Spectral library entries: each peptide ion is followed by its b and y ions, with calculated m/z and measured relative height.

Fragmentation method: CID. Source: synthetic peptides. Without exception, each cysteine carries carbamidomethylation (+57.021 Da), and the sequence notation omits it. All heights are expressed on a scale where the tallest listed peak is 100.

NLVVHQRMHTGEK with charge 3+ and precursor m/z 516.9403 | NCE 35
661.343 <100> = y11(2+)
611.809 <42> = y10(2+)
562.275 <11> = y9(2+)
327.203 <8> = b3
701.854 <7> = b12(2+)
702.324 <7> = y6
228.134 <6> = b2
493.745 <4> = y8(2+)
563.330 <3> = b5
717.885 <2> = y12(2+)
426.271 <1> = b4
558.298 <1> = b9(2+)
434.225 <1> = y4
637.333 <1> = b11(2+)
429.716 <1> = y7(2+)
424.248 <1> = b7(2+)
333.177 <1> = y3
608.822 <1> = b10(2+)
571.283 <1> = y5
691.389 <1> = b6
276.155 <1> = y2
986.484 <1> = y8
978.530 <1> = b8
282.169 <1> = b5(2+)
858.425 <1> = y7
147.113 <1> = y1
351.666 <1> = y6(2+)
346.198 <1> = b6(2+)
847.490 <1> = b7
286.145 <1> = y5(2+)
1123.542 <1> = y9

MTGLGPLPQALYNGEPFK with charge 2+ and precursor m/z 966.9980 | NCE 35
1263.637 <100> = y11
765.901 <35> = y14(2+)
850.954 <33> = y16(2+)
1473.774 <25> = y13
1530.795 <21> = y14
632.322 <19> = y11(2+)
854.404 <17> = y7
391.234 <14> = y3
822.443 <13> = y15(2+)
1038.526 <12> = y9
1542.762 <12> = b15
737.390 <9> = y13(2+)
670.359 <9> = b7
691.341 <9> = y6
577.298 <8> = y5
1079.592 <6> = b11
901.478 <6> = y17(2+)
1242.655 <4> = b12
895.471 <4> = b9
460.222 <3> = b5
1376.721 <3> = y12
1166.584 <2> = y10
1356.698 <2> = b13
403.201 <2> = b4
557.275 <2> = b6
767.412 <2> = b8
520.277 <1> = y4
688.864 <1> = y12(2+)
290.117 <1> = b3
1786.883 <1> = b17
1700.901 <1> = y16
1413.719 <1> = b14
1643.879 <1> = y15
294.181 <1> = y2
519.766 <1> = y9(2+)
1801.948 <1> = y17

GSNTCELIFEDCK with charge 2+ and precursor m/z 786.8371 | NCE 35
698.281 <100> = y5
875.393 <32> = b8
551.213 <31> = y4
811.365 <29> = y6
924.450 <17> = y7
1053.492 <17> = y8
1213.523 <16> = y9
1022.461 <15> = b9
422.170 <13> = y3
1151.504 <12> = b10
307.143 <12> = y2
762.309 <11> = b7
714.810 <9> = y11(2+)
1266.531 <8> = b11
1314.570 <5> = y10
649.225 <4> = b6
758.326 <4> = y12(2+)
360.151 <3> = b4
1426.561 <3> = b12
520.182 <2> = b5
657.789 <2> = y10(2+)
607.265 <1> = y9(2+)
527.250 <1> = y8(2+)
1428.613 <1> = y11
259.104 <1> = b3
406.186 <1> = y6(2+)

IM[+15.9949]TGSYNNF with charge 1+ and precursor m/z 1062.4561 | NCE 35
802.337 <100> = y7
897.377 <66> = b8
783.334 <33> = b7
669.291 <14> = b6
701.289 <12> = y6
557.235 <8> = y4
949.372 <7> = y8
506.228 <6> = b5
644.267 <5> = y5
419.196 <3> = b4
394.172 <3> = y3
362.174 <1> = b3

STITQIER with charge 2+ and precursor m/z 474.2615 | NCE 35
646.352 <100> = y5
759.436 <55> = y6
380.222 <38> = y6(2+)
545.304 <36> = y4
417.246 <29> = y3
644.361 <18> = b6
403.219 <17> = b4
189.087 <16> = b2
304.162 <15> = y2
531.277 <10> = b5
773.404 <9> = b7
302.171 <8> = b3
175.119 <7> = y1
430.745 <3> = y7(2+)
323.680 <1> = y5(2+)
273.156 <1> = y4(2+)
860.484 <1> = y7